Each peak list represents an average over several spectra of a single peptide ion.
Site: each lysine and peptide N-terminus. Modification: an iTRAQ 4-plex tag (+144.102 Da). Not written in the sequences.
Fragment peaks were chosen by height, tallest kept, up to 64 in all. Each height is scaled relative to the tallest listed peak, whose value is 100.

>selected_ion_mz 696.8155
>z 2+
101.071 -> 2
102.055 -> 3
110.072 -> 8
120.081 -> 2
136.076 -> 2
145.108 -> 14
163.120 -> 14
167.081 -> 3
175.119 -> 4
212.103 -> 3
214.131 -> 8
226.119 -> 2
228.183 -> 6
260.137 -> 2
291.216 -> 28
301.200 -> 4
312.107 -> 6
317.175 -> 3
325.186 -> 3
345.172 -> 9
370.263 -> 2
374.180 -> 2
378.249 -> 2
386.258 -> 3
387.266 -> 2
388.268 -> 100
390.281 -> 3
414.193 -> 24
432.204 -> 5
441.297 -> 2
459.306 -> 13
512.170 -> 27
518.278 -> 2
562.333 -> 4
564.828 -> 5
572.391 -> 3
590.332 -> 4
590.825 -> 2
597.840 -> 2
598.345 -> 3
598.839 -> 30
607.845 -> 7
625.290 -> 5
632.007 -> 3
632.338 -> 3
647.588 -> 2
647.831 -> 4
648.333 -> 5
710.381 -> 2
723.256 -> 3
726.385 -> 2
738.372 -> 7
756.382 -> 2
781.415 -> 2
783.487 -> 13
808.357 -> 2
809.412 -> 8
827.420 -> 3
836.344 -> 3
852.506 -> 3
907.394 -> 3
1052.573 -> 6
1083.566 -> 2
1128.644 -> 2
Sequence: S(ph)MS(ph)PNLAPK, 99%
Mods: phosphorylation on S1 and phosphorylation on S3; Cleavages seen: 6 of 8; Species: Mus musculus
What each peak is:
388.268,y2+
291.216,y1+
512.170,b3-H3PO4+
145.108,tag ion
459.306,y3+
783.487,y6+
345.172,b2-H3PO4+
312.107,b1+
648.333,prec-H3PO4++ M+1
647.831,prec-H3PO4++
212.103,int(PN)
836.344,b6-H3PO4+
907.394,b7-H3PO4+
325.186,int(PNL)
572.391,y4+
852.506,y7-H3PO4+
370.263,y2-H2O+
441.297,y3-H2O+

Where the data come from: In terms of species, the sample is from Mus musculus. Acquired with HCD fragmentation.